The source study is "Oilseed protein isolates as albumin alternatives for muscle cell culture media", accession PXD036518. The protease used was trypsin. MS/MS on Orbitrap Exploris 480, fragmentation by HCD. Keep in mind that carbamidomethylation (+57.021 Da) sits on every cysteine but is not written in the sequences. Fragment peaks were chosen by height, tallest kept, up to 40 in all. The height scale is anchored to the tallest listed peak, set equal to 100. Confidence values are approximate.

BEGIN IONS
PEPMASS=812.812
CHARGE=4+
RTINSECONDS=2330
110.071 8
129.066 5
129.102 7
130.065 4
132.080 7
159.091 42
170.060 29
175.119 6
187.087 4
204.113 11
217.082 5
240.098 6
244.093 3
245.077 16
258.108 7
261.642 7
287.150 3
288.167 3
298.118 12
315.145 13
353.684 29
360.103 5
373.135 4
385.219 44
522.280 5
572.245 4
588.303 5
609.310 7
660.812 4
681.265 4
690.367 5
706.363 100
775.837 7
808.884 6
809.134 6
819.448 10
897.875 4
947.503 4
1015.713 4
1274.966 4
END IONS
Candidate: WQEQQDEDEDEDEDDEDEQIPSHPPR plus a potassium ion in place of a proton (+37.956 Da), site not determined (confidence 40%)
Assigned peaks: 159.09 = imm W, 315.15 = b2, 298.12 = b2-NH3, 110.07 = imm H, 175.12 = y1, 360.10 = int DED, 690.37 = y6, 572.25 = b4, 373.14 = int QDE, 1274.97 = y21²⁺, 287.15 = a2